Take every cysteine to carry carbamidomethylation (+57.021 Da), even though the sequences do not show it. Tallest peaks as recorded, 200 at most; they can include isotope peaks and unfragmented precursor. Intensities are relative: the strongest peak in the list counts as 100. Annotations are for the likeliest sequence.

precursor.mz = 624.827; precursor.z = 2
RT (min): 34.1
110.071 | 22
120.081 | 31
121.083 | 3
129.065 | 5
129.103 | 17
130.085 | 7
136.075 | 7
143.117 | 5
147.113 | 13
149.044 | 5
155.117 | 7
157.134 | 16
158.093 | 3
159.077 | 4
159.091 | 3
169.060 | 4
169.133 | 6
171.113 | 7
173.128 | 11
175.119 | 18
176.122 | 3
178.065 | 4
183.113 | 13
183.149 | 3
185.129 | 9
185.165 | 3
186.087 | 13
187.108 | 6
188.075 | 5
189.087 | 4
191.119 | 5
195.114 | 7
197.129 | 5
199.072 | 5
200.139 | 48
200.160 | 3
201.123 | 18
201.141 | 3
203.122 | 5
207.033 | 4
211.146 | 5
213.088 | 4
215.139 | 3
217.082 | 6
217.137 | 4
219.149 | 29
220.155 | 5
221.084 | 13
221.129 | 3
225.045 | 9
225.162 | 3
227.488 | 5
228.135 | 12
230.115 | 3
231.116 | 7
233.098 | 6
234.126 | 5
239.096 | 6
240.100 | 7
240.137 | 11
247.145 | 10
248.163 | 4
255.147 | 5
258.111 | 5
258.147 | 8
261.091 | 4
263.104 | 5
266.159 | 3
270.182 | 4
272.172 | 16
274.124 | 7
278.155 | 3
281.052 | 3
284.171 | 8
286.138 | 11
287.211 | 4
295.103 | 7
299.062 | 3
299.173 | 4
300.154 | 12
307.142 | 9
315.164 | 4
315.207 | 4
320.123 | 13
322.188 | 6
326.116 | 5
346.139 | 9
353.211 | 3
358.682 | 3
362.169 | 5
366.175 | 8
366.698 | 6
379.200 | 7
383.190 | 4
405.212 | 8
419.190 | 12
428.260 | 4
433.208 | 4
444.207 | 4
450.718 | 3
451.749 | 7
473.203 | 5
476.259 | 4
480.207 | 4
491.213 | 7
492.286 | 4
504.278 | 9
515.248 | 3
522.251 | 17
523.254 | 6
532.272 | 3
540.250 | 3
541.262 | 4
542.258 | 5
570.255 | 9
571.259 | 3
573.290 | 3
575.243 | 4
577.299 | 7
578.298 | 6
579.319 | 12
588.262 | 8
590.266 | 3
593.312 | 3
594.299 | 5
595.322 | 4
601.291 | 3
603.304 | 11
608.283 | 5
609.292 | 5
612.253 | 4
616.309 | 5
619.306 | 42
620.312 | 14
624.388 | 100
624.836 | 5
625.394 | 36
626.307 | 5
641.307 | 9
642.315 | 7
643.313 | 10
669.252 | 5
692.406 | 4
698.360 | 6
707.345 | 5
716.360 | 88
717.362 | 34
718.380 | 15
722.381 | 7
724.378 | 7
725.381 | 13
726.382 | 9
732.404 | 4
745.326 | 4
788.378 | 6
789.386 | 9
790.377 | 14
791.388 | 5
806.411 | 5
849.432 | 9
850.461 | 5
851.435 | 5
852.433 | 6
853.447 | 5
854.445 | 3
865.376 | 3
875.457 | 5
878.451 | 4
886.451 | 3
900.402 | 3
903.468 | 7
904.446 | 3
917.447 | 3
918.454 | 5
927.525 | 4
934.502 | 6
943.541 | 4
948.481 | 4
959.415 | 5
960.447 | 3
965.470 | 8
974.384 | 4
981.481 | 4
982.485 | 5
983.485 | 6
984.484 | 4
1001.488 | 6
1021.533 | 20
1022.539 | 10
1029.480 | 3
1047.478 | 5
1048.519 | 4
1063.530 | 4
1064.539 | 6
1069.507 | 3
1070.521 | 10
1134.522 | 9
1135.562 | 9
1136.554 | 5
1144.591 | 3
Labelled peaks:
147.113 y1
248.163 y2
379.200 y3
492.286 y4
579.319 y5
692.406 y6
934.502 y8
1021.533 y9
228.135 b2
315.164 b3
129.103 y1-18
130.085 y1-17
853.447 b8-17
200.139 a2
624.836 prec(2+)
201.141 a2 M+1
854.445 b8-17 M+1
1022.539 y9 M+1
Plausible peptides:
  NISNQLSIMTK (confidence 90%)
Mods: none; Molecular formula: C52H93N15O18S; Calculated monoisotopic mass: 1247.6544 Da; Share of listed intensity explained: 11%; Cleavages seen: 8 of 10; Order taken from the database: N1-I2, N4-Q5
Looks chimeric with: VFDGIPPPYDK (2+, m/z 624.32): b2 247.145, b3 362.169, b4 419.190, y4 522.251, y5 619.306, y6 716.360, b7 726.382, y9 1001.488

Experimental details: The biological material was derived from Bos taurus. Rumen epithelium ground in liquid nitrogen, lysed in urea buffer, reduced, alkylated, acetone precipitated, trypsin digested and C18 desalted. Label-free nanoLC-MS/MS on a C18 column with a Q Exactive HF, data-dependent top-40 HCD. The sample: strain: Holstein; material: rumen epithelium. Cleavage enzyme: trypsin. Acquisition: HCD on Q Exactive HF.